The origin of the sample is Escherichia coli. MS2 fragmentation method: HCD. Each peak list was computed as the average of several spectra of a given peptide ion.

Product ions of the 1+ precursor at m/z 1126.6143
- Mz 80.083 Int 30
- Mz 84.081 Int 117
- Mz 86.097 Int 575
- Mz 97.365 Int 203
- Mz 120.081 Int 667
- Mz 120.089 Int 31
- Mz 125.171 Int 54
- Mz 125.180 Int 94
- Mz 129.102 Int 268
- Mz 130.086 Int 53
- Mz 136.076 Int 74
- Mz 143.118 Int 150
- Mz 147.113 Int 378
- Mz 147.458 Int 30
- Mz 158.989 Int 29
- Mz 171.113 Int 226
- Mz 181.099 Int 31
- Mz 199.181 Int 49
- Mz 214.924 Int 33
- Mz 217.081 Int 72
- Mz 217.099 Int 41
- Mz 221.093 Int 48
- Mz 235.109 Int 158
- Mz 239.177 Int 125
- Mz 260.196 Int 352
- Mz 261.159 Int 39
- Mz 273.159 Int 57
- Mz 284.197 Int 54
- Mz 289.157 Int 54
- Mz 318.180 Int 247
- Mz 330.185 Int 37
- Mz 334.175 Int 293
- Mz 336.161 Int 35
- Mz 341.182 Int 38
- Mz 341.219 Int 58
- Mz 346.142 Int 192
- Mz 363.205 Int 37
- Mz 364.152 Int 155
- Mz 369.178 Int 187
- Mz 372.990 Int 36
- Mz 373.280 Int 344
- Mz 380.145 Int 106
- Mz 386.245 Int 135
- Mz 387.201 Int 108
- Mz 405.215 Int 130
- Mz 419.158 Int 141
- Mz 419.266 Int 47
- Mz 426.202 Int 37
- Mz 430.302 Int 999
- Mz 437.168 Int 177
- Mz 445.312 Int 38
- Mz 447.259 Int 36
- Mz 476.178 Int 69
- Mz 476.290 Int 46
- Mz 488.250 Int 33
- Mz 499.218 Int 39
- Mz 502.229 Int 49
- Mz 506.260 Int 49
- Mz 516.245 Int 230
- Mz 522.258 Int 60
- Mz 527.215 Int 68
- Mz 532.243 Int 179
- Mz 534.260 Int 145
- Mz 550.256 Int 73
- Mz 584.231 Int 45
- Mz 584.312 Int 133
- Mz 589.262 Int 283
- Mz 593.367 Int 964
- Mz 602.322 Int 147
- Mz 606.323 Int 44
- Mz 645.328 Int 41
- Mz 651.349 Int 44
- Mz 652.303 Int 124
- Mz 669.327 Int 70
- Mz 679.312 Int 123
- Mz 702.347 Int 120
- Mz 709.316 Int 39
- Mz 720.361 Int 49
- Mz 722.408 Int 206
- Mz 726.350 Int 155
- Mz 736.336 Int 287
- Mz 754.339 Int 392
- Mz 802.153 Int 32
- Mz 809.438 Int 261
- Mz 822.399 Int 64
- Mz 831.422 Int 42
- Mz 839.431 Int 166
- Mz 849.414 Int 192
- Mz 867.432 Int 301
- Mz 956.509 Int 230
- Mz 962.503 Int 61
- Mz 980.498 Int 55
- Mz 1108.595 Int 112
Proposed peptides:
* GIFSEYGLLK (prob. 99%)
Mods: none; Formula: C54H83N11O15; Theoretical neutral mass: 1125.6070 Da; Explained intensity: 73%
Ion assignments: 84.081 is immonium K-NH3 | 86.097 is immonium L/I | 120.081 is immonium F | 129.102 is y1-H2O | 136.076 is immonium Y | 143.118 is a2 | 147.113 is y1 | 171.113 is b2 | 217.081 is internal SE | 217.099 is internal FS-H2O | 221.093 is internal YG | 235.109 is internal FS | 260.196 is y2 | 261.159 is internal IF | 284.197 is internal GLL | 318.180 is b3 | 334.175 is internal YGL | 346.142 is internal FSE-H2O | 364.152 is internal FSE | 373.280 is y3 | 380.145 is internal SEY | 405.215 is b4 | 430.302 is y4 | 437.168 is internal SEYG | 447.259 is internal YGLL | 506.260 is a5 | 516.245 is b5-H2O | 527.215 is internal FSEY | 534.260 is b5 | 593.367 is y5 | 679.312 is b6-H2O | 722.408 is y6 | 726.350 is a7 | 736.336 is b7-H2O | 754.339 is b7 | 809.438 is y7 | 839.431 is a8 | 849.414 is b8-H2O | 867.432 is b8 | 956.509 is y8 | 962.503 is b9-H2O | 980.498 is b9 | 1108.595 is parent-H2O